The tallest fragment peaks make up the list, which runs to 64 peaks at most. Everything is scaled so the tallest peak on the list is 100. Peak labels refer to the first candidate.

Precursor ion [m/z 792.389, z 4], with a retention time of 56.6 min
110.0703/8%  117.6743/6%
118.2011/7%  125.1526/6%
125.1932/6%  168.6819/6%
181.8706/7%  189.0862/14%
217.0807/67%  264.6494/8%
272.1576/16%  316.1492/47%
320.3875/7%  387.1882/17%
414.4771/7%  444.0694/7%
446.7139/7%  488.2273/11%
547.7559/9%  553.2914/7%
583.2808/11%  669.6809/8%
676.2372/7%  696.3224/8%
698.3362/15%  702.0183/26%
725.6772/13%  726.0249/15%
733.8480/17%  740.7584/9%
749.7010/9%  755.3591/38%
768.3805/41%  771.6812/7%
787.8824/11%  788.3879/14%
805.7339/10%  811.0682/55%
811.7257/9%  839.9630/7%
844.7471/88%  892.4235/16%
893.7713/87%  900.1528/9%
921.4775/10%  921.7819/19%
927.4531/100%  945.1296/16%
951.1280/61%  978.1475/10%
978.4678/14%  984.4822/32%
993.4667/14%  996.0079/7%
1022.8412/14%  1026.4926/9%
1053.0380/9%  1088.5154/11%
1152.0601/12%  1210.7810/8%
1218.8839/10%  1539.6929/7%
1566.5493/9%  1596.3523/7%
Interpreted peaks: 110.0703 is immonium H, 189.0862 is a2+, 217.0807 is b2+, 272.1576 is internal VAT, 316.1492 is b3+, 387.1882 is b4+, 446.7139 is y8++, 488.2273 is b5+, 547.7559 is y10++, 583.2808 is y11++, 698.3362 is y6+, 702.0183 is y20+++, 755.3591 is y7+, 768.3805 is y23+++, 787.8824 is prec-H2O++++, 811.0682 is y24+++, 844.7471 is y25+++, 892.4235 is y8+, 893.7713 is y26+++, 927.4531 is y27+++, 951.1280 is y28+++, 993.4667 is y9+, 1152.0601 is y23++
Leading candidate: TDVATFTQGAAPGREDTGLLATTHGPEEAPR
Confidence: 99%
Mods: none
Theoretical neutral mass: 3165.5327 Da
Cleavages seen: 14 of 30
Organism: Homo sapiens

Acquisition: Origin (species): Homo sapiens. The experiment used HCD for fragmentation.